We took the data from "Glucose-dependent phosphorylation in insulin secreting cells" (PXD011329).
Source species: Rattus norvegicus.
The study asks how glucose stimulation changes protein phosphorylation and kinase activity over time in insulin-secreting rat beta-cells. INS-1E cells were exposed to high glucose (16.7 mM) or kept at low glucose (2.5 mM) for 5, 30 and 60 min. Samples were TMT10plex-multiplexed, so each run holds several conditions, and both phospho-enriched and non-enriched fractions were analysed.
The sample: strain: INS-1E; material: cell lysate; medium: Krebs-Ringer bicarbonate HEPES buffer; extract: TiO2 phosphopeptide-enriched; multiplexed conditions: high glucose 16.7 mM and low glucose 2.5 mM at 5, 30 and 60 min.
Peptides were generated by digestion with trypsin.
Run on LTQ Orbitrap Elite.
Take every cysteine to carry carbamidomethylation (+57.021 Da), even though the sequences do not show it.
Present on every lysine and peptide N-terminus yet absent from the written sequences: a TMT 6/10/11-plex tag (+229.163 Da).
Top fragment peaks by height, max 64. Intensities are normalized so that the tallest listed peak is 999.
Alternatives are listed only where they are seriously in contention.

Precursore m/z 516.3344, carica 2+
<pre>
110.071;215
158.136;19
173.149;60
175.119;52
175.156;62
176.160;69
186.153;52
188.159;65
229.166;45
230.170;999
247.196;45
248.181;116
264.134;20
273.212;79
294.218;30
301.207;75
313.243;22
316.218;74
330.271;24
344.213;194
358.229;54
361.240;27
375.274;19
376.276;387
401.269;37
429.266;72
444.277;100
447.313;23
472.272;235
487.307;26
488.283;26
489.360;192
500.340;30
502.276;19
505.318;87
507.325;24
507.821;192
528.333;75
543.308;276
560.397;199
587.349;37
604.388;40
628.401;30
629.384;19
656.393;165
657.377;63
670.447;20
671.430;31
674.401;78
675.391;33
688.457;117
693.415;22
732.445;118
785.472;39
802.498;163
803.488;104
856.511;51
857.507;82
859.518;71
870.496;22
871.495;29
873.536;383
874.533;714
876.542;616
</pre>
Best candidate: GGGAALK (almost certain)
Elemental formula: C40[13C]8H84N10[15N]2O12; Theoretical neutral mass: 1030.6541 Da; Share of listed intensity explained: 43%; Bond coverage: 5 of 6; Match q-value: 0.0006; Protein: Histone-lysine N-methyltransferase, H3 lysine-36 specific (Nsd1, A0A8I6AMN8); Location: 1534-1540; Species: Rattus norvegicus; Precursor neutral mass: 1030.654 Da; Order taken from the database: G1-G2
Peak identities: 230.170 is cleaved tag, 376.276 is y1, 543.308 is b5, 472.272 is b4, 560.397 is y3, 344.213 is b2, 489.360 is y2, 507.821 is p-NH3 2+, 656.393 is b6, 688.457 is y5, 444.277 is a4, 316.218 is y4 2+, 671.430 is y5-NH3, 628.401 is a6, 507.325 is p-H2O 2+